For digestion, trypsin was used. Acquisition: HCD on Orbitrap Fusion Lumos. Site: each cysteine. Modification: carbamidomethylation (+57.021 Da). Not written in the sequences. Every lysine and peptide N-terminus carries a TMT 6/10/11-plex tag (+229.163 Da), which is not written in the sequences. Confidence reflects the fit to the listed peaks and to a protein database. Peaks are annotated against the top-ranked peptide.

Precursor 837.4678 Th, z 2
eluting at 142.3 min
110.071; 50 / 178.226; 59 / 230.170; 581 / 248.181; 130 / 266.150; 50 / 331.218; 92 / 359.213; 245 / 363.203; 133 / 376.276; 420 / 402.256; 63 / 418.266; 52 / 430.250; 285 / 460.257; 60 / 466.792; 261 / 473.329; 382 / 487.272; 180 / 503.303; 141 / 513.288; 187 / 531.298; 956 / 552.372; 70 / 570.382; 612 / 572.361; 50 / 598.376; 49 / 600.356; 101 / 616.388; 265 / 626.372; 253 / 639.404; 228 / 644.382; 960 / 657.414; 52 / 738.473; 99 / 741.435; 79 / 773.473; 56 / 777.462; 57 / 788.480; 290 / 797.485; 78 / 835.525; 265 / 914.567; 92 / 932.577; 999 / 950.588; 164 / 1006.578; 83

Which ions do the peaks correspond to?
376.276 [y1], 473.329 [y2], 570.382 [y3], 359.213 [b1], 430.250 [b2], 531.298 [b3], 644.382 [b4], 741.435 [b5], 552.372 [y3-H2O], 639.404 [y4-H3PO4], 738.473 [y5-H3PO4], 835.525 [y6-H3PO4], 418.266 [y6-H3PO4++], 932.577 [y7-H3PO4], 466.792 [y7-H3PO4++], 513.288 [b3-H2O], 626.372 [b4-H2O], 1006.578 [b8-H3PO4], 331.218 [a1], 402.256 [a2], 503.303 [a3], 616.388 [a4], 788.480 [p-H3PO4++], 230.170 [cleaved tag]

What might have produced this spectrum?
EATLPPVS[Phospho]PPK
Chance of being right: 99%
Alternatives: none close

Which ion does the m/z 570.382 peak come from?
It is y3 at m/z 570.382: the last 3 residues (PPK), charge 1+.